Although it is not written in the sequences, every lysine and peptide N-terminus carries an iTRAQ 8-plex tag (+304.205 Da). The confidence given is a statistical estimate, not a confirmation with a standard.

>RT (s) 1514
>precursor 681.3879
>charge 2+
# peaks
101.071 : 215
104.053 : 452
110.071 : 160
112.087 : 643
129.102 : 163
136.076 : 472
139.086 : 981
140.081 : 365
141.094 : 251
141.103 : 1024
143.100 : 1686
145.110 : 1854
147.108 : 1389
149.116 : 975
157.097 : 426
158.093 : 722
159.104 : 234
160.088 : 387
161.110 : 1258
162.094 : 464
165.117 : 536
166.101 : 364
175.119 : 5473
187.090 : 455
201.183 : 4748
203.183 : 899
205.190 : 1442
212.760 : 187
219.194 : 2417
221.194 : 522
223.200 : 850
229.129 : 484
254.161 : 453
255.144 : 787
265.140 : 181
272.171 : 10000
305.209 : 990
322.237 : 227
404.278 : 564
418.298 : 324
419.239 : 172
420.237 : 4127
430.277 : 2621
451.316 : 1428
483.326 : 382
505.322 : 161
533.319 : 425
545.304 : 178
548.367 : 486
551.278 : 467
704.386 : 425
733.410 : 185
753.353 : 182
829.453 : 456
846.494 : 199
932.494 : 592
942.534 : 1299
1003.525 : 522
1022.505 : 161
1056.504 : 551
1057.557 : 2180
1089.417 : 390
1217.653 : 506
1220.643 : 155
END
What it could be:
  DLGNLDAIAR, 0.99
Precursor mass error: -0.4 ppm | Explained intensity: 30% | Precursor neutral mass: 1360.761 Da
Annotation: y1 at 175.12, b1 at 420.24, y4 at 430.28, y9 at 942.53, tag ion at 305.21, y1-NH3 at 158.09, imm R-NH3 at 112.09, b6 at 932.49, b7 at 1003.53, y2-NH3 at 229.13, y8 at 829.45, b2 at 533.32, b4 at 704.39, y5 at 545.30, a2 at 505.32

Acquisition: The sample material stems from Acanthochromis polyacanthus. Experimental condition: material: whole brain; time: juvenile, 5 weeks old; extract: protein, tryptic peptides, SCX fractionated; mixed channels: control and elevated CO2 (short-term, long-term, inter-generational) for sensitive and tolerant parental phenotypes. Enzyme used for proteolysis: trypsin. Instrument for these spectra: Q Exactive HF.